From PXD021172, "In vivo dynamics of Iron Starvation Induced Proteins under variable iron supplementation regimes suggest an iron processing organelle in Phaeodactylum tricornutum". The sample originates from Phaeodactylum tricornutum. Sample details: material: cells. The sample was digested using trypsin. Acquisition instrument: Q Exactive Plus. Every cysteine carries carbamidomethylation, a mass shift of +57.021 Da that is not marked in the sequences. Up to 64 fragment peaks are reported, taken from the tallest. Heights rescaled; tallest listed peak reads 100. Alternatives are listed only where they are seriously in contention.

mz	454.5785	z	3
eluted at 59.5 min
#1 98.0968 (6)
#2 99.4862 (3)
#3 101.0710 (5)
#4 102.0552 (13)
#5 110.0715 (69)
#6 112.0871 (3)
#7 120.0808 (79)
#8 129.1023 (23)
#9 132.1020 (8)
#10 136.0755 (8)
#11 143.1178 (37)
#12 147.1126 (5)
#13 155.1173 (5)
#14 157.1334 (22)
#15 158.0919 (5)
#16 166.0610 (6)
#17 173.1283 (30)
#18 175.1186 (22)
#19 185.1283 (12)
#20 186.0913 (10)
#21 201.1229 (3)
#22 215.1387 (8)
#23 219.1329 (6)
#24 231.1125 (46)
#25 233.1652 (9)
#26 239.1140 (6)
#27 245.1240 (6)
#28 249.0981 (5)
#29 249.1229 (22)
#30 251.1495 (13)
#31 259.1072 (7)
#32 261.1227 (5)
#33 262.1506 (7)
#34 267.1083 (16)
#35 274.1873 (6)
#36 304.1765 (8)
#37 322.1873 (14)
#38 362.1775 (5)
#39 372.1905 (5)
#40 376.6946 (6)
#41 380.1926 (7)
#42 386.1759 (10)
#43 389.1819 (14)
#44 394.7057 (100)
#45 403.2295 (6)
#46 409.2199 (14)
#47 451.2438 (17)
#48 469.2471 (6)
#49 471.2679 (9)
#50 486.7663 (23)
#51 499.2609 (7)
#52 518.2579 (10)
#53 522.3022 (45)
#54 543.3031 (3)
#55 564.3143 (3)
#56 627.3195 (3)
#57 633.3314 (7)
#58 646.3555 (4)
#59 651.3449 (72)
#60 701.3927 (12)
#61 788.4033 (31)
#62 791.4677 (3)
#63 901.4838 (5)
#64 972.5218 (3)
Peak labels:
ion	m/z
y1 +R	175.1186
y2 +S	262.1506
y3 +F	409.2199
y4 +L	522.3022
y5 +E	651.3449
y6 +H	788.4033
y6++	394.7057
y7 +L	901.4838
y7++	451.2438
y8 +A	972.5218
y8++	486.7663
y9++ +I	543.3031
y1-NH3	158.0919
y2-NH3	245.1240
y5-H2O	633.3314
b2-H2O	259.1072
b3-H2O	372.1905
a1	102.0552
a2	249.1229
internal-IA-CO	157.1334
internal-IA	185.1283
internal-HE-CO	239.1140
internal-HE-H2O	249.0981
internal-LH	251.1495
internal-HE	267.1083
internal-ALH	322.1873
internal-LHE	380.1926
imm. H	110.0715
imm. R-NH3	112.0871
imm. F	120.0808
Best candidate: EFIALHELFSR - almost certain, 99%
Molecular formula: C64H96N16O17
Monoisotopic mass: 1360.7139 Da
Explained intensity: 66%
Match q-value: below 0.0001
Protein's organism: Phaeodactylum tricornutum
Observed mass: 1360.714 Da
Likely also present: RDNIAGLVDFLK, 3+, precursor 454.26. Ions: y1 147.1126, b3 386.1759, b4 499.2609, b6 627.3195, y7 791.4677